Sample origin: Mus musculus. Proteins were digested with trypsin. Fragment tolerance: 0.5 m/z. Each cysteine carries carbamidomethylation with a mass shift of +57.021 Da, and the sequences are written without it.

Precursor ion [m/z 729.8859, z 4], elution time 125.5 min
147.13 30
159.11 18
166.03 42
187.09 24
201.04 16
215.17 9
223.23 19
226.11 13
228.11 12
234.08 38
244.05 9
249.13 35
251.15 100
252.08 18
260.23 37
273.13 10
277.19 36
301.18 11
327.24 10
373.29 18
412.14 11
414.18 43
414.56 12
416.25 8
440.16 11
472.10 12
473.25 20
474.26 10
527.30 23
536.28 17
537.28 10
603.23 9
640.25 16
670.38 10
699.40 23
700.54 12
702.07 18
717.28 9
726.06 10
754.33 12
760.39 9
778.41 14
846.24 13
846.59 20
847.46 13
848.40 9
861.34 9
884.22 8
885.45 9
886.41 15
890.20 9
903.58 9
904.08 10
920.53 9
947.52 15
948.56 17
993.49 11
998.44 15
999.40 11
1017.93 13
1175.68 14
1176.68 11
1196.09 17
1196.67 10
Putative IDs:
- IHYLLNEDIMKNEKDLTFYYLIK (confident)
Formula: C137H210N30O38S
Monoisotopic mass: 2915.5143 Da
Bond coverage: 14 of 22
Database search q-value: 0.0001
Observed mass: 2915.514 Da
Ion assignments: 251.15 [b2], 414.18 [b3], 260.23 [y2], 147.13 [y1], 699.40 [y5], 527.30 [b4], 846.59 [y6], 223.23 [a2], 373.29 [y3], 536.28 [y4], 1196.09 [y19²⁺], 947.52 [y7], 998.44 [b8], 1175.68 [y9], 847.46 [y6 13C], 700.54 [y5 13C], 754.33 [b6], 999.40 [b8 13C], 1176.68 [y9 13C], 903.58 [y14²⁺]